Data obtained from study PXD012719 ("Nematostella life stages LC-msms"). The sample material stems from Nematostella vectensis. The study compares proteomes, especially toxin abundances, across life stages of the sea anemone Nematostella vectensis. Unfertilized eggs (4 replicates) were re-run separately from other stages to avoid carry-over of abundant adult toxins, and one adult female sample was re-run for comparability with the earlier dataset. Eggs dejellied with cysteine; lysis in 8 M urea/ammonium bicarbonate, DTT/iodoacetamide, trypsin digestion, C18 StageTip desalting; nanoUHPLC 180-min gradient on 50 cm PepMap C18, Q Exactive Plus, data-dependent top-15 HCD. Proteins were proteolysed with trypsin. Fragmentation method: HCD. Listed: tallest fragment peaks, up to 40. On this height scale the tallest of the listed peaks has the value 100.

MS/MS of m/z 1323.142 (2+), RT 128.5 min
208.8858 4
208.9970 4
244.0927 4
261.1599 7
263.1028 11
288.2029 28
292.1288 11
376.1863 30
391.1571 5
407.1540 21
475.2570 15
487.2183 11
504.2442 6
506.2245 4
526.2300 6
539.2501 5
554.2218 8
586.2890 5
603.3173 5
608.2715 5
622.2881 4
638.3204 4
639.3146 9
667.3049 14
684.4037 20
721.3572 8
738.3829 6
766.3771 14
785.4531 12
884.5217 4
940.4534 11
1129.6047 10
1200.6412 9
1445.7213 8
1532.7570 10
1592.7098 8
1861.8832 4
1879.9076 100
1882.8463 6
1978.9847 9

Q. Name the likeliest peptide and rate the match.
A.
1. YQDFLVPSYSGGMAGGMVTPIADIR, probability 0.99

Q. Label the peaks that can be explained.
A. 244.09 is internal QD, 261.16 is internal FL, 263.10 is internal DF, 288.20 is y2, 292.13 is b2, 376.19 is internal DFL, 407.15 is b3, 475.26 is internal DFLV, 504.24 is internal QDFL, 526.23 is a4, 554.22 is b4, 639.31 is a5, 667.30 is b5, 684.40 is y6, 738.38 is a6, 766.38 is b6, 785.45 is y7, 884.52 is y8, 940.45 is y19 2+, 1129.60 is y11, 1200.64 is y12, 1445.72 is y15, 1532.76 is y16, 1861.88 is y19-H2O, 1879.91 is y19, 1978.98 is y20

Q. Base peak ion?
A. m/z 1879.9076, ion y19, the last 19 residues (PSYSGGMAGGMVTPIADIR), charge 1+.

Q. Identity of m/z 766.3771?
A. That peak, m/z 766.3771, is b6: the first 6 residues (YQDFLV), charge 1+.